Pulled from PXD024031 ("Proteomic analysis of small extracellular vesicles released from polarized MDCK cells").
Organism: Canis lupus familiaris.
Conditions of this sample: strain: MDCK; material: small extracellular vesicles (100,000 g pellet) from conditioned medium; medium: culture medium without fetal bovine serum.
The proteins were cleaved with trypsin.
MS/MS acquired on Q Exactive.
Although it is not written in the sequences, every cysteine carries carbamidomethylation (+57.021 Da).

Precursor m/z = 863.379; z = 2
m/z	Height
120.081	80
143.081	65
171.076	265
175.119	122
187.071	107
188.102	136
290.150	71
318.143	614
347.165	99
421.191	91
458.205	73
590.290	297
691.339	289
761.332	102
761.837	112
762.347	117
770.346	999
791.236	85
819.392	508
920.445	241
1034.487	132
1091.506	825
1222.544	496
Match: GEP[Oxidation]GFMGNTGATGSVGDR
Confidence: 55%
Next best: GEPGFM[Oxidation]GNTGATGSVGDR, probability 45%
Neutral mass: 1724.743 Da
Ion assignments, assuming the first:
  120.081 F immonium
  143.081 int. P[Oxidation]G-CO
  171.076 int. P[Oxidation]G
  175.119 y1
  187.071 b2
  290.150 y2
  318.143 int. P[Oxidation]GF
  347.165 y3
  590.290 y6
  691.339 y7
  761.332 y16-H2O^2+
  761.837 y16-NH3^2+
  770.346 y16^2+
  819.392 y9
  920.445 y10
  1034.487 y11
  1091.506 y12
  1222.544 y13